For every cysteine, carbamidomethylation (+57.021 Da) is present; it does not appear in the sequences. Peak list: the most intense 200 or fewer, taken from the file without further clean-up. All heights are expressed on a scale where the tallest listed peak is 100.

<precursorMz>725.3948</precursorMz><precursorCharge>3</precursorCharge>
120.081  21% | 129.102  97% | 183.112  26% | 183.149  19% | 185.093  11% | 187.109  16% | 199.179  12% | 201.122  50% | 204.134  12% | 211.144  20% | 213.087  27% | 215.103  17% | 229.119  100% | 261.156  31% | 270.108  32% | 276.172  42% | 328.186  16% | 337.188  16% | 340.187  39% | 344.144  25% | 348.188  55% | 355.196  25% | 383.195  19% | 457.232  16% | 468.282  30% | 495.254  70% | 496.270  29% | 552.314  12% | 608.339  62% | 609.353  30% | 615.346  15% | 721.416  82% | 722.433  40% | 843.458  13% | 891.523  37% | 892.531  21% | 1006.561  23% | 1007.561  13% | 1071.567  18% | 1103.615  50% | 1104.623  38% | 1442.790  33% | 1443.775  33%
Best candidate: LDVEFKPLEPDGILLFSGGK
P(correct): 99%
PTMs: none
Precursor error: -2.1 ppm
Explained intensity: 83%
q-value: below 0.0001
Neutral mass: 2173.163 Da
Order taken from the database: L1-D2, F5-K6, P7-E9, G12-I13, G19-K20
Ions assigned: 204.13 y(2), 261.16 y(3), 348.19 y(4), 495.25 y(5), 608.34 y(6), 721.42 y(7), 891.52 y(9), 1006.56 y(10), 1103.62 y(11), 552.31 y(11)(2+), 1442.79 y(14), 229.12 b(2), 328.19 b(3), 457.23 b(4), 1071.57 b(9), 129.10 y(1)-18, 187.11 y(2)-17, 201.12 a(2), 183.15 internal PL-28, 185.09 internal PD-28, 211.14 internal PL, 213.09 internal PD, 215.10 internal DV, 270.11 internal PDG, 276.17 internal FK, 340.19 internal PLE, 344.14 internal DVE, 383.20 internal PDGI, 468.28 internal KPLE, 120.08 F immonium, 892.53 y(9) M+1, 1007.56 y(10) M+1, 1104.62 y(11) M+1

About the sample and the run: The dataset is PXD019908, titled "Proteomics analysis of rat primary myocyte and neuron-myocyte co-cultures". The biological material was derived from Rattus norvegicus. Cleaved with trypsin. The mass spectrometer was Q Exactive.